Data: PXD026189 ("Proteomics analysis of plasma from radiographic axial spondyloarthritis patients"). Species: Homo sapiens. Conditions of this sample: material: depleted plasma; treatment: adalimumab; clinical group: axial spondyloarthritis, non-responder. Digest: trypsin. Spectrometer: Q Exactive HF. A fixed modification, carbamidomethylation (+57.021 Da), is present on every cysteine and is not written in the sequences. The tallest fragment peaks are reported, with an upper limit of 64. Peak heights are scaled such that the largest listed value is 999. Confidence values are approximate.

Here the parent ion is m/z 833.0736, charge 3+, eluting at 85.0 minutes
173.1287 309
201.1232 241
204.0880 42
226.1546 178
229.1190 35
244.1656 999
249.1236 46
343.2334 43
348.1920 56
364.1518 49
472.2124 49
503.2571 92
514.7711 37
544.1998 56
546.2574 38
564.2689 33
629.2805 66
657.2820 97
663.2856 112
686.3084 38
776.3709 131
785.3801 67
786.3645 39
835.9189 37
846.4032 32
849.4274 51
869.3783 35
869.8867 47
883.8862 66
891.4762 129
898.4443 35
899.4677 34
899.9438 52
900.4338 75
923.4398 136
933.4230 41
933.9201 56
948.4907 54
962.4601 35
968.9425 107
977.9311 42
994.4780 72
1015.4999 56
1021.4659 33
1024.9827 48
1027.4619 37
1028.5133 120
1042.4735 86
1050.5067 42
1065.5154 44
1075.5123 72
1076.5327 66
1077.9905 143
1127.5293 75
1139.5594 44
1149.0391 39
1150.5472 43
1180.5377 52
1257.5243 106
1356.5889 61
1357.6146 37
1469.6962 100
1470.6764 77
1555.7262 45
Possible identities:
1. SLFTDLEAENDVLHCVAFAVPK + a sodium ion in place of a proton (+21.982 Da) (site open) (confidence 0.90)
Observed mass: 2496.199 Da
Matched peaks: 173.1287 = a2, 201.1232 = b2, 226.1546 = y2-H2O, 229.1190 = int DL, 244.1656 = y2, 249.1236 = int FT, 343.2334 = y3, 348.1920 = b3, 364.1518 = int FTD, 514.7711 = y9++, 546.2574 = b5-H2O, 564.2689 = b5, 883.8862 = b15++, 891.4762 = y8, 933.4230 = b16++, 933.9201 = b16++ M+1, 968.9425 = b17++, 1024.9827 = y18++, 1042.4735 = b18++, 1075.5123 = y19++, 1077.9905 = b19++, 1127.5293 = b20++, 1149.0391 = y20++, 1257.5243 = b11, 1356.5889 = b12